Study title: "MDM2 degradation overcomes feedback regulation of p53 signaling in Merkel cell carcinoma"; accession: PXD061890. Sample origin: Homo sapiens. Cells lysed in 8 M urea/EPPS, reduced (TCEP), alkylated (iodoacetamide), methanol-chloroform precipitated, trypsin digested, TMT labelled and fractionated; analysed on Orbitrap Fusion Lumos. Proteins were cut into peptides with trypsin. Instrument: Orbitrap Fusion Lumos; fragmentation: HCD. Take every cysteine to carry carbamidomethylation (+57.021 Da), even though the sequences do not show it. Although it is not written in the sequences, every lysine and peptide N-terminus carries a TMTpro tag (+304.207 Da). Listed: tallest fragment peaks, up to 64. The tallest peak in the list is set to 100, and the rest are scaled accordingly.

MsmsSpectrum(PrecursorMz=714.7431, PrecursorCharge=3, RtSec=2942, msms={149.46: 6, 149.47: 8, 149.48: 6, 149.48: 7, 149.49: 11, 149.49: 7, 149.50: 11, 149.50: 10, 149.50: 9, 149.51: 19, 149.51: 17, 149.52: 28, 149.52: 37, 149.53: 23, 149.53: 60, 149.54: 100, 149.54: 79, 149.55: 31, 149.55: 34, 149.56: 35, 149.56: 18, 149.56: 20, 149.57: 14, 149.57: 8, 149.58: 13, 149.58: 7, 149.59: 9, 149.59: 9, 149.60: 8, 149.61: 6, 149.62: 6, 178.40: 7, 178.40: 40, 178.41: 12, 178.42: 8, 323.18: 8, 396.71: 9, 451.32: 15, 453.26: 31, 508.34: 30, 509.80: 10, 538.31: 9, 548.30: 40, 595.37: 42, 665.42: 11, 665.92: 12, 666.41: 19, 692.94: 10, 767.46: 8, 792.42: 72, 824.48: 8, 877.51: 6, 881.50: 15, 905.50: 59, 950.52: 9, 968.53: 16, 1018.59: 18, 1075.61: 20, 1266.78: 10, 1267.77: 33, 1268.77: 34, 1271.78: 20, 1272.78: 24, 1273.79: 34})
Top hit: GGEPFLIGVSGGTASGK
Assignment confidence: firm
Other candidates: -
Modifications: only the fixed ones
Error: +4.5 ppm
Intensity explained: 28%
Bonds covered: 13 of 16
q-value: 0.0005
From protein: Uridine-cytidine kinase 2 (UCK2, Q9BZX2)
Protein positions: 17-33
Order not fixed by the main ion series: G1-E3, P4-F5
Marked peaks: 451.32: y1, 508.34: y2, 595.37: y3, 666.41: y4, 767.46: y5, 824.48: y6, 881.50: y7, 968.53: y8, 548.30: b3, 792.42: b5, 905.50: b6, 1018.59: b7, 1075.61: b8, 950.52: y8-H2O, 877.51: a6